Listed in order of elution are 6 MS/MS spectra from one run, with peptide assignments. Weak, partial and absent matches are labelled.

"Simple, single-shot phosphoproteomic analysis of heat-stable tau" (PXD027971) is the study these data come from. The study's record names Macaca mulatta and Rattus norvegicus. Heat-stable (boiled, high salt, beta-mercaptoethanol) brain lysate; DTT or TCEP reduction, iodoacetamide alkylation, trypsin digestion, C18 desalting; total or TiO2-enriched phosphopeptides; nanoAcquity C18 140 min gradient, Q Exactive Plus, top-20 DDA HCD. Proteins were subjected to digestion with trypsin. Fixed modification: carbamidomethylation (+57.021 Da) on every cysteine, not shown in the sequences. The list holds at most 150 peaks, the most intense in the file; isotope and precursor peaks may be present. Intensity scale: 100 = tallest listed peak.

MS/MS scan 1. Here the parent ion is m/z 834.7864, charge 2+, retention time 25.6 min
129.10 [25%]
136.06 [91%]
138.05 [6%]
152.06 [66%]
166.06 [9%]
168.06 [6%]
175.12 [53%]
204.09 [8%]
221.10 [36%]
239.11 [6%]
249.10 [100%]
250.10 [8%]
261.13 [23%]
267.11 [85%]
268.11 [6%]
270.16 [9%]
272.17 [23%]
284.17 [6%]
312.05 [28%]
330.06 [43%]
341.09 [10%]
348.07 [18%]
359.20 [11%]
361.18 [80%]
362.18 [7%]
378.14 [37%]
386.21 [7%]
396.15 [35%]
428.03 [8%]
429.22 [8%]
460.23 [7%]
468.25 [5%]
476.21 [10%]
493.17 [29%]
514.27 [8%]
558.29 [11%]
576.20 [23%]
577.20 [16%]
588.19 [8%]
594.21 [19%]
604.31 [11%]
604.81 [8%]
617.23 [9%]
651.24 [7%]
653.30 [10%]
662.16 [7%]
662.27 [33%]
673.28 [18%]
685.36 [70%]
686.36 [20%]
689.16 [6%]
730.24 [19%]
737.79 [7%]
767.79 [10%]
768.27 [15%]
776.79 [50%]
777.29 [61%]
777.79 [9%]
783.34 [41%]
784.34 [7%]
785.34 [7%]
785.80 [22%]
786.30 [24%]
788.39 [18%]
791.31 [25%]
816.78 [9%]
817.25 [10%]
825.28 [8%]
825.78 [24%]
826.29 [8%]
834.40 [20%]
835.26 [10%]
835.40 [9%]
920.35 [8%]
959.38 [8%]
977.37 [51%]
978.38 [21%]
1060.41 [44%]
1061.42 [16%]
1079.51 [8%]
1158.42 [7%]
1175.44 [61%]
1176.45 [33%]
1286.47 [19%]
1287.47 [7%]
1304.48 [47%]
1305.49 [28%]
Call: EHEDT(+79.97)GEEGEDGER
Reliability: very strong
Calculated mass: 1667.5584 Da | Cleavages seen: 9 of 13
Fragment ions:
b_2-H2O 249.10
b_2 267.11
y_3 361.18
y_11-H3PO4 1175.44
y_1 175.12
y_9 977.37
y_12-H3PO4 1304.48
y_10-H3PO4 1060.41
b_3-H2O 378.14
b_3 396.15
y_6 662.27
b_4-H2O 493.17
y_12-H3PO4 13C 1305.49
y_7 791.31
parent-H3PO4++ 13C 786.30
parent-H2O++ 825.78
parent-H3PO4++ 785.80
y_9 13C 978.38
b_5-H3PO4 594.21
y_10-H3PO4 13C 1061.42
y_4 476.21
b_2-H2O 13C 250.10
parent-H2O++ 13C 826.29
y_8 920.35
b_6-H3PO4 651.24
y_3 13C 362.18
b_2 13C 268.11
a_2 239.11

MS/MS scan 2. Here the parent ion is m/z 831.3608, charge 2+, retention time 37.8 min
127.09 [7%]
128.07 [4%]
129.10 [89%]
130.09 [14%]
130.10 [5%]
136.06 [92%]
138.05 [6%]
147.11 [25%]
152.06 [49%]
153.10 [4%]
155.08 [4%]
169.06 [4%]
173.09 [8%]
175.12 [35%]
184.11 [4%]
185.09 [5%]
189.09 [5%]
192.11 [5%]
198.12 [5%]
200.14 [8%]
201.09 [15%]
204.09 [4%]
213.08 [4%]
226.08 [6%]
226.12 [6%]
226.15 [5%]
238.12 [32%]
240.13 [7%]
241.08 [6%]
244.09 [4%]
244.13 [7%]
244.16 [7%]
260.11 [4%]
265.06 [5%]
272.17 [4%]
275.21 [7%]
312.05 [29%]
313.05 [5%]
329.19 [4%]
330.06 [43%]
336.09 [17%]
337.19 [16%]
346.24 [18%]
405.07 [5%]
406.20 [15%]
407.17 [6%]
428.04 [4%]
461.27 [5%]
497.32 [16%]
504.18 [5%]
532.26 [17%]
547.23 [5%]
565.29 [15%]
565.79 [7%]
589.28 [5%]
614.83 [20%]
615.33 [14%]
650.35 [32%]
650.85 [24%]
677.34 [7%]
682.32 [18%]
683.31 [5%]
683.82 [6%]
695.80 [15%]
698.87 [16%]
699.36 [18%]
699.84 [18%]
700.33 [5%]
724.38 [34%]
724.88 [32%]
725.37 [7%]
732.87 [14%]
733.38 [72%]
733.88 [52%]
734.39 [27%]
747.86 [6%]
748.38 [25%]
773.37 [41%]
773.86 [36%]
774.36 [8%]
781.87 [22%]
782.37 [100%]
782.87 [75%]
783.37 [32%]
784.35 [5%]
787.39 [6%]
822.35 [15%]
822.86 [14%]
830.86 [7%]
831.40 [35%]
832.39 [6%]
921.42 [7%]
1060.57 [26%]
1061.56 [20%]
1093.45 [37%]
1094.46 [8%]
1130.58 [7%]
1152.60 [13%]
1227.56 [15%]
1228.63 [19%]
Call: S(+79.97)PAVS(+79.97)PSKASEDAKK
Reliability: very strong
Calculated mass: 1660.7110 Da | Cleavages seen: 11 of 14 | Organism: Rattus norvegicus
Fragment ions:
parent-H3PO4++ 782.37
y_1-H2O 129.10
parent-H3PO4++ 13C 782.87
y_13-H3PO4++ 650.35
b_3-H3PO4 238.12
parent-H3PO4++ 13C2 783.37
y_10 1060.57
y_7 748.38
y_1 147.11
y_13-H3PO4++ 13C 650.85
y_10 13C 1061.56
y_12-H3PO4++ 614.83
y_3 346.24
b_3 336.09
b_4-H3PO4 337.19
y_14-H3PO4++ 698.87
parent-H2O++ 822.35
y_11 1227.56
y_11-H3PO4++ 565.29
y_12-H3PO4++ 13C 615.33
parent-H2O++ 13C 822.86
y_1-NH3 130.09
y_2 275.21
y_6 677.34
y_11-H3PO4++ 13C 565.79
y_14++ 747.86
b_2 265.06
y_1-H2O 13C 130.10
b_5-H3PO4 504.18
y_4 461.27

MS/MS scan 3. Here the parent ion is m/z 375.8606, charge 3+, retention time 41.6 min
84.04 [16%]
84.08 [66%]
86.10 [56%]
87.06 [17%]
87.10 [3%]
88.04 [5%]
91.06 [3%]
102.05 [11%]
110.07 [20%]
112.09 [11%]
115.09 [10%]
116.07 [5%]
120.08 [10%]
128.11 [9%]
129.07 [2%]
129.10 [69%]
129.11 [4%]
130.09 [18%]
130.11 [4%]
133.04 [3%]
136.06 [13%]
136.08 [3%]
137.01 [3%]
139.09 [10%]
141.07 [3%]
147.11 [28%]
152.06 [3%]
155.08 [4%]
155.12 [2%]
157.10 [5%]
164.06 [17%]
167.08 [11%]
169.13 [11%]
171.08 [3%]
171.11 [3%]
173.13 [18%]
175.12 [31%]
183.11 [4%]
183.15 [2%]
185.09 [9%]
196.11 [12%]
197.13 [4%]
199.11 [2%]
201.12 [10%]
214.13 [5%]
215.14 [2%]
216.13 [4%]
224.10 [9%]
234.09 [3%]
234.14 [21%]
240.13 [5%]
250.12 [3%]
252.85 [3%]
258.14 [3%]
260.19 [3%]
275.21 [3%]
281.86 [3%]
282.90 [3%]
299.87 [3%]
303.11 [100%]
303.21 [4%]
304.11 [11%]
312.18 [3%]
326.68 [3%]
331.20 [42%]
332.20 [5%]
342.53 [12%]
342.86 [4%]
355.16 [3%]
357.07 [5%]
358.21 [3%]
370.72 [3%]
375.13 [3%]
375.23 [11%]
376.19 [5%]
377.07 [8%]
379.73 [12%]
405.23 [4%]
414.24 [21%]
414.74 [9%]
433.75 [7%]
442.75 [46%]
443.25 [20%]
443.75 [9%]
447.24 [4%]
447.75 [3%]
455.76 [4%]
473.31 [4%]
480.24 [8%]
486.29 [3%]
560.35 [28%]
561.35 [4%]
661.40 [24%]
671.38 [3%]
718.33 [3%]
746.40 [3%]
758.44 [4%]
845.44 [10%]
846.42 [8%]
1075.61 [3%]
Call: VTS(+79.97)PTSGLKR
Reliability: very strong
Calculated mass: 1124.5591 Da | Cleavages seen: 7 of 9 | Organism: Rattus norvegicus
Fragment ions:
imm(K-NH3) 84.08
imm(L/I) 86.10
y_6++ 331.20
y_1 175.12
y_5 560.35
y_6 661.40
y_8-H3PO4++ 414.24
a_2 173.13
y_7++ 379.73
imm(R-NH3) 112.09
b_2 201.12
y_8-H3PO4++ 13C 414.74
int(SGL-H2O) 240.13
y_4 473.31
b_2-H2O 183.11
y_2 303.21
y_5 13C 561.35
imm(L/I) 13C 87.10
y_7-H2O++ 370.72
int(SGL) 258.14

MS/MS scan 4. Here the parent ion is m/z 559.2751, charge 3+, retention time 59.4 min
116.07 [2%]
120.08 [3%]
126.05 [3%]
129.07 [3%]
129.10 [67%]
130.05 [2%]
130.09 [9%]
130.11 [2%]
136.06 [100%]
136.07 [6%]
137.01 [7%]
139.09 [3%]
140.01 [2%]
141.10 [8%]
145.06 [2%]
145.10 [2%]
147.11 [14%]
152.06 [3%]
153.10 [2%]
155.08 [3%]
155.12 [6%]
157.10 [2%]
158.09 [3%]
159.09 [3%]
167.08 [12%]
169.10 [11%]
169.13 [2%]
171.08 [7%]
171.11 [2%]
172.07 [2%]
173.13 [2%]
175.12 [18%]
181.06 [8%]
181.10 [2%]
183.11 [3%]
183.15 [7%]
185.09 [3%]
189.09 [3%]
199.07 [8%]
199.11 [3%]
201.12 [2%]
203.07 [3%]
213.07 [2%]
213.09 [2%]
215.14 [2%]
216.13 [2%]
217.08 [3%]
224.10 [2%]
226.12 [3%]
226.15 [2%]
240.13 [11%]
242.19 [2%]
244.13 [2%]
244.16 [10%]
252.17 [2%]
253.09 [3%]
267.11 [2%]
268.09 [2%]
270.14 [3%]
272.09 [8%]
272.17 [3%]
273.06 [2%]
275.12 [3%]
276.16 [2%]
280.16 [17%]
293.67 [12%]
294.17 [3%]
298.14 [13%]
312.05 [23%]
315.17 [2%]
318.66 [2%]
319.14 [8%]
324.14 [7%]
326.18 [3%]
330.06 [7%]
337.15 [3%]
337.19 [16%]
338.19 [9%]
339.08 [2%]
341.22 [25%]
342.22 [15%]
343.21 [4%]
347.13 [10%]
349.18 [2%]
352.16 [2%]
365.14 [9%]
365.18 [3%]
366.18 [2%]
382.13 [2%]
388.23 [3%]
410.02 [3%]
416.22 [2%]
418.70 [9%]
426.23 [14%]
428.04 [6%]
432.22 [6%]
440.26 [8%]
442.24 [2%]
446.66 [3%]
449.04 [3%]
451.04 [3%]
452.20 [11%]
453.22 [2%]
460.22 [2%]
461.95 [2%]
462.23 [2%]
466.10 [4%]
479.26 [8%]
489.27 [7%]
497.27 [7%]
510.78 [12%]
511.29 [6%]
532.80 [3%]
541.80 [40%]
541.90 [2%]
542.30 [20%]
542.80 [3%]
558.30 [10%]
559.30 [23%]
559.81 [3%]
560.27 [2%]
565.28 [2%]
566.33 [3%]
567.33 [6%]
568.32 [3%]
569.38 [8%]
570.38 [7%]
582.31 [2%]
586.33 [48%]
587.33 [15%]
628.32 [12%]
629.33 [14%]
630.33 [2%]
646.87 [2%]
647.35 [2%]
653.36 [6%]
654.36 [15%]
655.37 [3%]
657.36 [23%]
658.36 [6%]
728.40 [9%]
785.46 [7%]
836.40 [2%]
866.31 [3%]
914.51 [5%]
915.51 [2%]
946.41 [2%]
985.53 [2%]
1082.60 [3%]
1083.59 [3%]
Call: ESS(+79.97)PLPAEKAPTVNR
Reliability: strong
Other possibilities: ES(+79.97)SPLPAEKAPTVNR (very weak)
Calculated mass: 1674.7978 Da | Cleavages seen: 11 of 14 | Organism: Rattus norvegicus
Fragment ions under the best match:
y_5 586.33
y_10++ 541.80
y_6 657.36
y_10++ 13C 542.30
y_1 175.12
y_5 13C 587.33
int(PAEK) 426.23
int(PAE) 298.14
y_5++ 293.67
b_2-H2O 199.07
y_7 785.46
int(PAEKA) 497.27
y_4 489.27
y_6 13C 658.36
y_8 914.51
b_2 217.08
y_5-H2O 568.32
a_2 189.09
y_1-NH3 158.09
y_10++ 13C2 542.80
y_5++ 13C 294.17
y_10 1082.60
y_3 388.23
int(APT) 270.14
y_10-H2O++ 532.80
y_12++ 646.87
y_8 13C 915.51
y_9 985.53
int(TVN) 315.17

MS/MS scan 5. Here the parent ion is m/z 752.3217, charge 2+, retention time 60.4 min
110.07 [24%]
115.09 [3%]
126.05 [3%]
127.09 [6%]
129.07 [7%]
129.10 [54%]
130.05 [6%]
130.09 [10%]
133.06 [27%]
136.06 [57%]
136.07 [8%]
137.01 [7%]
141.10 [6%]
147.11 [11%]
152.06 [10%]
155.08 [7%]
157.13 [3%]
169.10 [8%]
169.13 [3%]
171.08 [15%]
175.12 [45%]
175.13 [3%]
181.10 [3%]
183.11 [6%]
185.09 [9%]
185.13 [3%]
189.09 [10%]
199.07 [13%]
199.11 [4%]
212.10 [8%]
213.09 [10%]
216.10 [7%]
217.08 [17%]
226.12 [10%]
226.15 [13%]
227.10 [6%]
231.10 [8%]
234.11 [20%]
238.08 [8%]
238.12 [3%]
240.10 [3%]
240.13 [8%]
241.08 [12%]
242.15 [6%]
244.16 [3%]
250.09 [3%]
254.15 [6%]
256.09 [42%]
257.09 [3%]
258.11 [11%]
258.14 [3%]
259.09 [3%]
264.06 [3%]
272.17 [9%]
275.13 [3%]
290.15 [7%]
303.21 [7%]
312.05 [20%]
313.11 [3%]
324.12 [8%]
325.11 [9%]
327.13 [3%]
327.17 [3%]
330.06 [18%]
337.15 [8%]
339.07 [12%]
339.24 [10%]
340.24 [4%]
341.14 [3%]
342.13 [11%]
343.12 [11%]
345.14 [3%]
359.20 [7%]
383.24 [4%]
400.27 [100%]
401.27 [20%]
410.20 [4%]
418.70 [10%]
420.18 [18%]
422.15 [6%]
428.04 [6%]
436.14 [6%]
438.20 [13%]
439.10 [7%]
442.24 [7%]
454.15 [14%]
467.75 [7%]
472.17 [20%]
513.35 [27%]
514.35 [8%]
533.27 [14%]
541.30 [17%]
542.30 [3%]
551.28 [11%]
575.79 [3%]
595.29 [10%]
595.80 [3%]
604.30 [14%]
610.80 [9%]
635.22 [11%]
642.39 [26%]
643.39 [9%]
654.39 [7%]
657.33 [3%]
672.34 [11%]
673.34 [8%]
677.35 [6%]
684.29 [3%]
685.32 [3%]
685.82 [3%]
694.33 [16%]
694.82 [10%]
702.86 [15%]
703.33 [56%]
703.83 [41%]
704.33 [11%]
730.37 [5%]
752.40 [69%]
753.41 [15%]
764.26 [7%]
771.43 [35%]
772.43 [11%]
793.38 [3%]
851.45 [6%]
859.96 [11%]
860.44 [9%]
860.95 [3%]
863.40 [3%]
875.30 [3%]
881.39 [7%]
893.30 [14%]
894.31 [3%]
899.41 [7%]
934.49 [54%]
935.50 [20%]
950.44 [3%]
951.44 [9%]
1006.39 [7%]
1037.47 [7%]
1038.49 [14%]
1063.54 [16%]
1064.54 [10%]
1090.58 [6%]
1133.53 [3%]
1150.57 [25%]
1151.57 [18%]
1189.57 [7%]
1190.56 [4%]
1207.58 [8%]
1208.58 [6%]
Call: S(+79.97)EGSEYEEIPKR
Reliability: weak
Other possibilities: S(+79.97)EGSEYEELPKR (weak)
Fragment ions under the best match:
y_3 400.27
parent-H3PO4++ 703.33
y_7 934.49
y_1 175.12
b_3-H3PO4 256.09
parent-H3PO4++ 13C 703.83
y_6 771.43
y_4 513.35
y_5 642.39
y_9 1150.57
y_7 13C 935.50
y_3 13C 401.27
b_5-H3PO4 472.17
y_9 13C 1151.57
int(SE) 217.08
y_8 1063.54
y_10++ 604.30
int(PK) 226.15
b_2-H3PO4 199.07
int(EE-H2O) 241.08
b_6-H3PO4 635.22
b_4-H3PO4 343.12
y_6 13C 772.43
parent-H3PO4++ 13C2 704.33
y_10-H2O++ 595.29
int(IPK) 339.24
int(SE-CO) 189.09
y_8 13C 1064.54
y_4 13C 514.35
imm(Y) 136.07
int(EE-CO) 231.10
b_9-H3PO4 1006.39
y_10-H2O 1189.57
y_2 303.21
b_7-H3PO4 764.26
y_7++ 467.75
int(EYE) 422.15
int(IPK) 13C 340.24
y_3-NH3 383.24
int(EE) 259.09
y_10-H2O++ 13C 595.80
b_3-H3PO4 13C 257.09
y_9++ 575.79

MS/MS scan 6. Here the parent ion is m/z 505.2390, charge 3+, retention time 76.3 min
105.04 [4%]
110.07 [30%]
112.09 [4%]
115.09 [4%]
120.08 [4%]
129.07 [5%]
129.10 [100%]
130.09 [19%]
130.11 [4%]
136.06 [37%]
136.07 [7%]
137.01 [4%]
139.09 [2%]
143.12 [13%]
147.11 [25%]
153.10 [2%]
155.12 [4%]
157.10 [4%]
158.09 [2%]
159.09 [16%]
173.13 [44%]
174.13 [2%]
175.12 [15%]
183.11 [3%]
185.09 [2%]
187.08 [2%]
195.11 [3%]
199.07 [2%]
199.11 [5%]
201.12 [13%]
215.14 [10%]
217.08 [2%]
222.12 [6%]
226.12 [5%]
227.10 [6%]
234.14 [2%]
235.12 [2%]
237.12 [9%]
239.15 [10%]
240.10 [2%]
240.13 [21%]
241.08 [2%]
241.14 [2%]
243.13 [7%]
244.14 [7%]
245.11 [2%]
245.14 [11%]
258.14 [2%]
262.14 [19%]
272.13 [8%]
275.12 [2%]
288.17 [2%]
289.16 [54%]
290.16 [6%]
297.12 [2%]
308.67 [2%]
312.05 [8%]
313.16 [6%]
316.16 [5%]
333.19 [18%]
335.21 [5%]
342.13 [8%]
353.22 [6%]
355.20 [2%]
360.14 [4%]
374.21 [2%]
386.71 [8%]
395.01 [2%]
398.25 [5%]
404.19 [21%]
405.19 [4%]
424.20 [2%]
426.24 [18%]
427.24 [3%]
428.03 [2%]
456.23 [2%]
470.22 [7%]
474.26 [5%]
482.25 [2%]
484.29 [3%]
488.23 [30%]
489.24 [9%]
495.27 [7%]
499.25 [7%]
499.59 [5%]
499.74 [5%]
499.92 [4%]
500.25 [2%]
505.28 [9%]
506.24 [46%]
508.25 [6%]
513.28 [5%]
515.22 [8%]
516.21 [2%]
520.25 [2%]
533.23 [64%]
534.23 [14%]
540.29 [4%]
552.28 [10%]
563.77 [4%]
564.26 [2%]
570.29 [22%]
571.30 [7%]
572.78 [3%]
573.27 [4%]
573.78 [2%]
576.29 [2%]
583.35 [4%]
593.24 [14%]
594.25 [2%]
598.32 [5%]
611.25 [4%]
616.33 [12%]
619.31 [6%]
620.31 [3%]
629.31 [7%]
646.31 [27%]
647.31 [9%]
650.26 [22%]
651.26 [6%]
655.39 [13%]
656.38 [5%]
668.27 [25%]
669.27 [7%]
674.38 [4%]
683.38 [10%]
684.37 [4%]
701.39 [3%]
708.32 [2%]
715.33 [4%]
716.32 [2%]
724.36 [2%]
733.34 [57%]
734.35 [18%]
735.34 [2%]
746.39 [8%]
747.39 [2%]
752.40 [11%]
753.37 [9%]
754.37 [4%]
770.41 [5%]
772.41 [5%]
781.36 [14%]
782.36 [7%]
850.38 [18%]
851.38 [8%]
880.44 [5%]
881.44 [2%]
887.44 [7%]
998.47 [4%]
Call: RSS(+79.97)ISGISLEDNR
Reliability: moderate
Other possibilities: RS(+79.97)SISGISLEDNR (very weak)
Organism: Rattus norvegicus
Fragment ions under the best match:
y_4 533.23
y_6 733.34
y_2 289.16
y_5 646.31
b_6 668.27
b_6-H3PO4 570.29
b_6-H2O 650.26
int(ISG-H2O) 240.13
y_3 404.19
y_6 13C 734.35
b_8-H2O 850.38
b_4-H3PO4 426.24
y_1 175.12
y_4 13C 534.23
b_5-H2O 593.24
b_7 781.36
b_7-H3PO4 683.38
y_10++ 552.28
y_5 13C 647.31
b_8-H2O 13C 851.38
y_2-NH3 272.13
y_4-H2O 515.22
b_6 13C 669.27
b_6-H3PO4 13C 571.30
b_2 244.14
b_7 13C 782.36
y_2 13C 290.16
b_3-H3PO4 313.16
b_6-H2O 13C 651.26
b_8-H3PO4 770.41
b_5-H3PO4 513.28
y_6-H2O 715.33
y_3 13C 405.19
b_5 611.25
imm(R-NH3) 112.09
b_4-H3PO4 13C 427.24
int(ISG) 258.14
y_4-NH3 516.21
b_5-H2O++ 297.12
y_6-NH3 716.32
b_5-H2O 13C 594.25
y_1-NH3 158.09
int(ISG-H2O) 13C 241.14